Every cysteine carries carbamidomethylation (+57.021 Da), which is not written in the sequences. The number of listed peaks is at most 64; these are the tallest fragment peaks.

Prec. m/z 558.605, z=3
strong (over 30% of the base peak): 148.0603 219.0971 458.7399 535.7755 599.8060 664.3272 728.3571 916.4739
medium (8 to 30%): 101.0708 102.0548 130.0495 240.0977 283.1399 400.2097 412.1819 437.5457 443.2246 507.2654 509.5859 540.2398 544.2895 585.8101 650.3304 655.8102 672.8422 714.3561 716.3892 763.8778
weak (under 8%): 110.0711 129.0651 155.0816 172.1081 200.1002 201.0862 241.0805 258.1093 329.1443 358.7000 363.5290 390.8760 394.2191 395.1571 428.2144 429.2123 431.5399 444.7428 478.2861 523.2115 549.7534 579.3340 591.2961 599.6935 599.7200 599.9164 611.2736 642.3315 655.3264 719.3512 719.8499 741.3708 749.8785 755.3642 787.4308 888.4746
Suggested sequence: RHLATHAEPGQEQAE
Probability correct: 99%
Calculated monoisotopic mass: 1672.7917 Da
Share of listed intensity explained: 79%
Measured neutral mass: 1672.793 Da
Fragment assignments:
599.8060  b11++
664.3272  b12++
728.3571  b13++
916.4739  b8+
148.0603  y1+
458.7399  b8++
219.0971  y2+
535.7755  b10++
763.8778  b14++
283.1399  int. PGQ
540.2398  int. PGQEQ
102.0548  imm. E
412.1819  int. EPGQ
655.8102  b12-NH3++
130.0495  y1-H2O+
101.0708  imm. Q
240.0977  int. QE-H2O
716.3892  b6+
507.2654  b9++
787.4308  b7+
719.8499  b13-NH3++
258.1093  int. QE
329.1443  y3-H2O+
755.3642  b14-NH3++
719.3512  b13-H2O++
201.0862  y2-H2O+
591.2961  b11-NH3++
655.3264  b12-H2O++
394.2191  b7++
888.4746  a8+
579.3340  b5+
358.7000  b6++
172.1081  int. QA-CO
611.2736  int. PGQEQA
155.0816  int. PG
478.2861  b4+
200.1002  int. QA
110.0711  imm. H

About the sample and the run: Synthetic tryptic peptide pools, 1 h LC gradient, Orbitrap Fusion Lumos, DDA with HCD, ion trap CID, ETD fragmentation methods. Sample details: run type: standard; material: synthetic tryptic peptide pool. Peptide fragmentation: HCD. The sample consists of synthetic peptides.